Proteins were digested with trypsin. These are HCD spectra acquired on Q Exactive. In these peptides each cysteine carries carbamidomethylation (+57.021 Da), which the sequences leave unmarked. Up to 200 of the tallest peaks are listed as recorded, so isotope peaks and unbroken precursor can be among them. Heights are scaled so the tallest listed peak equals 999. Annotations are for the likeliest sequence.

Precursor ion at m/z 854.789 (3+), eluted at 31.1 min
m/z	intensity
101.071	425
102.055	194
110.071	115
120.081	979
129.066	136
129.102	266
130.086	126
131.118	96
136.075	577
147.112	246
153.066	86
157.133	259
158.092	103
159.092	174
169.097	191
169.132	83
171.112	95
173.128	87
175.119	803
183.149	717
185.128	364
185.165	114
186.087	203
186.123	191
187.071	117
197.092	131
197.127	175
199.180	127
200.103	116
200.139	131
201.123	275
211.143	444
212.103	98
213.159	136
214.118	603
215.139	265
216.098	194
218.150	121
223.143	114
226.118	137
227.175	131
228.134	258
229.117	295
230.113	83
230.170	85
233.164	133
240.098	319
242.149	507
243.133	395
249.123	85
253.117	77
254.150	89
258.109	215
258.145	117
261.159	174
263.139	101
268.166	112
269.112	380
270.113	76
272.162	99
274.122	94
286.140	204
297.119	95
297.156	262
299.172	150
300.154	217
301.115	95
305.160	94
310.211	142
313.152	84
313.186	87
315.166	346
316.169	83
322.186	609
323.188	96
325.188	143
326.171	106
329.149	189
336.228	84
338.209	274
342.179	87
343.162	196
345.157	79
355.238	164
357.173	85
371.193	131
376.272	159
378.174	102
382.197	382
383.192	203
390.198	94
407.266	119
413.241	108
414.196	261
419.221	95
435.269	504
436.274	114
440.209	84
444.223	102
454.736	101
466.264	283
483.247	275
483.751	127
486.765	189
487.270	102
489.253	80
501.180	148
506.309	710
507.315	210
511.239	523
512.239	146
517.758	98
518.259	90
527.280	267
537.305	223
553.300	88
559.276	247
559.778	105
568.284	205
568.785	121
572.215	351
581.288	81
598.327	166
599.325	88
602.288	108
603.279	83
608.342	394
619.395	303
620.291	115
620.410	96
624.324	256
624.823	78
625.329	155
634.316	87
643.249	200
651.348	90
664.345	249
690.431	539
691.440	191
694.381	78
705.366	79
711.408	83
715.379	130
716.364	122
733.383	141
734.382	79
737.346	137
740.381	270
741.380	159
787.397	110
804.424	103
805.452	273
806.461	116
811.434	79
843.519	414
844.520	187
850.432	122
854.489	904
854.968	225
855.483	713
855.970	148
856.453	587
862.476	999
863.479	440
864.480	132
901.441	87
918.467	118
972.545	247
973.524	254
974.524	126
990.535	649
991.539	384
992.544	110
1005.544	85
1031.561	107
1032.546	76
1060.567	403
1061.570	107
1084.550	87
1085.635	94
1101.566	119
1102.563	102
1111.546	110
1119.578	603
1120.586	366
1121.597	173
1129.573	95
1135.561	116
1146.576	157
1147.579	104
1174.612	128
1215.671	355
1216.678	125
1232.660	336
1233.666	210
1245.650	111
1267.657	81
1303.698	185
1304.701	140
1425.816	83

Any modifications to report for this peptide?
Modifications to report: none.

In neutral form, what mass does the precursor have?
Evaluating 3 × (m/z − 1.00728) gives 2561.345 Da.

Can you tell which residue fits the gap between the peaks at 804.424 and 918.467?
A gap of 114.043 fits asparagine (N), residue mass 114.043.

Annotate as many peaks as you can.
y1 = 175.119, y2 = 322.186, y3 = 435.269, y4 = 506.309, y5 = 619.395, y6 = 690.431, y7 = 805.452, y8 = 862.476, y9 = 990.535, y10 = 1119.578, y11 = 1232.660, y12 = 1303.698, b2 = 214.118, b3 = 315.166, b7 = 733.383, b8 = 804.424, b9 = 918.467, b11 = 1146.576, y1-NH3 = 158.092, y2-NH3 = 305.160, y9-H2O^2+ = 486.765, y10-H2O = 1101.566, b2-NH3 = 197.092, b3-H2O = 297.156, b4-H2O = 444.223, b6-H2O = 602.288, b6-NH3 = 603.279, b7-H2O = 715.379, b7-NH3 = 716.364, b8-NH3 = 787.397, b9-NH3 = 901.441, a2 = 186.123, int. SAL-H2O = 254.150, int. SAL = 272.162, int. LAN = 299.172, int. DLA = 300.154, int. QGD = 301.115, int. NID = 343.162, int. GDAL = 357.173, int. LEQ = 371.193, int. IDLA = 413.241, int. ANID = 414.196, Imm-Q = 101.071, Imm-E = 102.055, Imm-F = 120.081, b3 M+1 = 316.169, y2 M+1 = 323.188, y3 M+1 = 436.274, y9-H2O^2+ M+1 = 487.270, y4 M+1 = 507.315, y6 M+1 = 691.440, b7 M+1 = 734.382, y7 M+1 = 806.461, y8 M+1 = 863.479, y8 M+2 = 864.480, y9 M+1 = 991.539, y9 M+2 = 992.544, y10-H2O M+1 = 1102.563, y10 M+1 = 1120.586, y10 M+2 = 1121.597, b11 M+1 = 1147.579, y11 M+1 = 1233.666, y12 M+1 = 1304.701

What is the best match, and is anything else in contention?
VNTFSALANIDLALEQGDALALFR
Certainty: almost certain
Next best: none

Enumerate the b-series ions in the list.
b2, b3, b7, b8, b9 and b11.

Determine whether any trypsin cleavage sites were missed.
None.

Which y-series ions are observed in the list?
y1, y2, y3, y4, y5, y6, y7, y8, y9, y10, y11 and y12.

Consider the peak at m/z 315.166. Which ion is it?
Assignment for m/z 315.166: b3, i.e. the first 3 residues (VNT), charge 1+.